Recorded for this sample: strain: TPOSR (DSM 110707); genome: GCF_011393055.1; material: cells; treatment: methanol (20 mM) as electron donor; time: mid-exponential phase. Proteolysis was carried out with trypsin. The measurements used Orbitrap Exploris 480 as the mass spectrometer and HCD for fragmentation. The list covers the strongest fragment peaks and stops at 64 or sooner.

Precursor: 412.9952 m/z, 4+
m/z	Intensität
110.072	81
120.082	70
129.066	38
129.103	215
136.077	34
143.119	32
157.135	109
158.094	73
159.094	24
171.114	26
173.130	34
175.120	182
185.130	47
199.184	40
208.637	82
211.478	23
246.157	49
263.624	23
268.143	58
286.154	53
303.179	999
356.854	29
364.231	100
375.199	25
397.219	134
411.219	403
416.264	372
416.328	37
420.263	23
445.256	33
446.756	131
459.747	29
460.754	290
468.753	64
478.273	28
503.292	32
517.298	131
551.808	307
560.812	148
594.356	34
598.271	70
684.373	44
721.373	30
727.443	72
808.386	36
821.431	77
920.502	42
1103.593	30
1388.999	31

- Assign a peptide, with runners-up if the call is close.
  ALKEAGNHVISIIGAR [0.99]

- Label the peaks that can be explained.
  303.179 [y(3)], 411.219 [b(8)++], 416.264 [y(4)], 551.808 [b(11)-H2O++], 460.754 [b(9)++], 175.120 [y(1)], 560.812 [b(11)++], 517.298 [b(10)++], 157.135 [a(2)], 208.637 [y(4)++], 110.072 [imm(H)], 821.431 [b(8)], 158.094 [y(1)-NH3], 286.154 [y(3)-NH3], 246.157 [y(2)], 185.130 [b(2)], 684.373 [b(7)], 920.502 [b(9)], 129.066 [internal AG], 143.119 [internal IG-CO], 1103.593 [b(11)-NH3], 171.114 [internal IG]

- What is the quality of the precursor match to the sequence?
  m/z calculated: 412.9928. Resulting error: +5.8 ppm.